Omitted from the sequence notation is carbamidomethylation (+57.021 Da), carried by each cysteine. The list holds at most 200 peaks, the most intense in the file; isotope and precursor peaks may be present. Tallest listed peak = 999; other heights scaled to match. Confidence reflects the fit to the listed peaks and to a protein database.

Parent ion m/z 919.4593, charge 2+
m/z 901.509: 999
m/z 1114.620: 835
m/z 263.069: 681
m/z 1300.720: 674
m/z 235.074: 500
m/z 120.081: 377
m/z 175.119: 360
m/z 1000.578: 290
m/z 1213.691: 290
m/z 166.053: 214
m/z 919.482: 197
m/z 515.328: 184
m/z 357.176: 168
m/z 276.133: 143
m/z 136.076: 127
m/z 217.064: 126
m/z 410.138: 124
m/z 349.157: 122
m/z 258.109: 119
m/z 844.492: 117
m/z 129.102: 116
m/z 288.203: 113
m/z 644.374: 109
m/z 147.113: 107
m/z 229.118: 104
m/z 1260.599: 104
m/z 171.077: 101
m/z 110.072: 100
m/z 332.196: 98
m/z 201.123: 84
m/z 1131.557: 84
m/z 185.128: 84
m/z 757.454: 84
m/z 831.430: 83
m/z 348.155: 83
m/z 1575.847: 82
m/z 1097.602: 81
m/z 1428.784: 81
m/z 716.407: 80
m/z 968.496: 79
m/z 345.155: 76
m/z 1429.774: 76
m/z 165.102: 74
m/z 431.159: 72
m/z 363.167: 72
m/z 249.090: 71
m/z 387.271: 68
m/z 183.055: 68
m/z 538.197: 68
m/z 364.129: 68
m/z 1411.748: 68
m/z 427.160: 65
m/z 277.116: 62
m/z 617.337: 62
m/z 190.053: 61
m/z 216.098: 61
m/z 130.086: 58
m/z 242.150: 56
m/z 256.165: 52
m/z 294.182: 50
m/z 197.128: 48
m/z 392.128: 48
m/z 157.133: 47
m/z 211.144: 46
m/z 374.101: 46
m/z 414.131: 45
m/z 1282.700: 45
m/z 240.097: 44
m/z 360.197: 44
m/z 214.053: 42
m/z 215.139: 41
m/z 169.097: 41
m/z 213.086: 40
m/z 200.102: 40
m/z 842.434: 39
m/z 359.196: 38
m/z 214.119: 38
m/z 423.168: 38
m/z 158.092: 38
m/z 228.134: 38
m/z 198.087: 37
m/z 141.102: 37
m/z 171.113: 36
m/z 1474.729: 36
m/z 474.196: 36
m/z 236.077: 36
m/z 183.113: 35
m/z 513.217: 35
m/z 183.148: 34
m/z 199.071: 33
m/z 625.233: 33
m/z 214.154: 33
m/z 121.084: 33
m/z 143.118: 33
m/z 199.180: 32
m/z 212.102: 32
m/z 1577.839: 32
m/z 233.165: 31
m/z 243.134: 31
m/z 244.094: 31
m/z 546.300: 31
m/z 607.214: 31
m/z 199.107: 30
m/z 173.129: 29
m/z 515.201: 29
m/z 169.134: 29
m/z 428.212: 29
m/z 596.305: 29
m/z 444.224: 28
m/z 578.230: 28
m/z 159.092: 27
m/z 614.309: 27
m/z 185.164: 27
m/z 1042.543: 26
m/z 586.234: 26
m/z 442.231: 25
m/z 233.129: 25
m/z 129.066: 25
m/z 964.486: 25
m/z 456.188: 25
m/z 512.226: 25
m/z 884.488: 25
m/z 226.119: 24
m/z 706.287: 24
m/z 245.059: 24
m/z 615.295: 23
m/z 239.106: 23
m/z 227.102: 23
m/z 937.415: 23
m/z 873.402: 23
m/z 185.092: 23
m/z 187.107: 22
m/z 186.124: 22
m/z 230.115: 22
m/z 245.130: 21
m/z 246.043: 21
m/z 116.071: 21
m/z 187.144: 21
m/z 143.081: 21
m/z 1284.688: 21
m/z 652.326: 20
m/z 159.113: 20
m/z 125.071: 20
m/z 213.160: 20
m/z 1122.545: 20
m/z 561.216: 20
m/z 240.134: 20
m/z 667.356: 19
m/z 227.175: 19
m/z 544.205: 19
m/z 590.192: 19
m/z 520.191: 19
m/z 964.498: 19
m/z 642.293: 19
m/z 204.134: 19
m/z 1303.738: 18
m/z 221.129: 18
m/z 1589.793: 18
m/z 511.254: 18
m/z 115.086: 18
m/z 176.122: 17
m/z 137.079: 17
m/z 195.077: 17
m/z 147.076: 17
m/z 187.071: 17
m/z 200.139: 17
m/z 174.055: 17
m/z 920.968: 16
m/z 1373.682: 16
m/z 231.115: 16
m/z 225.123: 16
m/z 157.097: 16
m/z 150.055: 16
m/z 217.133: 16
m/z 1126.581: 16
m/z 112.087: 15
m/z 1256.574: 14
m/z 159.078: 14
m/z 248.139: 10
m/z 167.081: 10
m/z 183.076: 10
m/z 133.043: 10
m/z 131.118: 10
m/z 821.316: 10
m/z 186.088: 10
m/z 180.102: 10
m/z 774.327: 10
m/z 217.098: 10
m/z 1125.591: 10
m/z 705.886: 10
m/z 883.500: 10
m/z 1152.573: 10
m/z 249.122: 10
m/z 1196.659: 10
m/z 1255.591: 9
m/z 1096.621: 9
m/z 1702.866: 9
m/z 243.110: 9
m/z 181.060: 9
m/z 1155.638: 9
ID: N(deam)M(ox)FQSVNVGSLEQVIR
Conf.: 99%
Modifications: deamidation on N1 and oxidation on M2
Monoisotopic mass: 1836.9040 Da
Share of listed intensity explained: 61%
Assignments: 901.509 y8, 1114.620 y10, 263.069 b2, 1300.720 y12, 235.074 a2, 120.081 immonium F, 175.119 y1, 1000.578 y9, 1213.691 y11, 515.328 y4, 357.176 int EQV, 276.133 int FQ, 410.138 b3, 258.109 int EQ, 844.492 y7, 129.102 int VG-CO, 288.203 y2, 644.374 y5, 201.123 int SL, 757.454 y6, 1575.847 y14, 1097.602 y10-NH3, 1428.784 y13, 345.155 int FQS-H2O, 363.167 int FQS, 387.271 y3, 538.197 b4, 1411.748 y13-NH3, 216.098 int QS, 392.128 b3-H2O, 1282.700 y12-H2O, 240.097 int EQ-H2O, 215.139 int LE-CO, 169.097 int SV-H2O, 214.119 int VN, 423.168 int M(ox)FQ, 158.092 y1-NH3, 228.134 int QV, 198.087 int QS-H2O, 474.196 b4-CH4SO, 236.077 a2 13C, 183.113 int SL-H2O, 199.071 b2-CH4SO, 625.233 b5, 121.084 immonium F 13C, 243.134 int LE, 607.214 b5-H2O, 173.129 int SL-CO, 185.164 int VI-CO, 884.488 y8-NH3, 706.287 b6-H2O, 245.059 b2-H2O, 937.415 b8, 187.107 int SV, 186.124 int VN-CO, 230.115 int EQ-CO, 246.043 b2-NH3, 159.113 int SV-CO, 213.160 int VI, 520.191 b4-H2O, 176.122 y1 13C, 200.139 int QV-CO, 225.123 int LE-H2O, 157.097 int VG, 112.087 immonium R-NH3, 248.139 int FQ-CO, 821.316 b7-NH3, 705.886 y13-H2O 2+, 883.500 y8-H2O, 1196.659 y11-NH3

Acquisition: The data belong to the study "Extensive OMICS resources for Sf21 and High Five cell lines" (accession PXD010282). The study covers Spodoptera frugiperda and Trichoplusia ni. Sample conditions: strain: Sf21; material: cells; extract: tryptic peptides, high pH reversed-phase prefractionated; method: MaxQuant Andromeda peak list, HCD FTMS. The proteins underwent trypsin digestion. Multiply charged fragments may be listed at their singly charged m/z, since the data were charge-deconvoluted.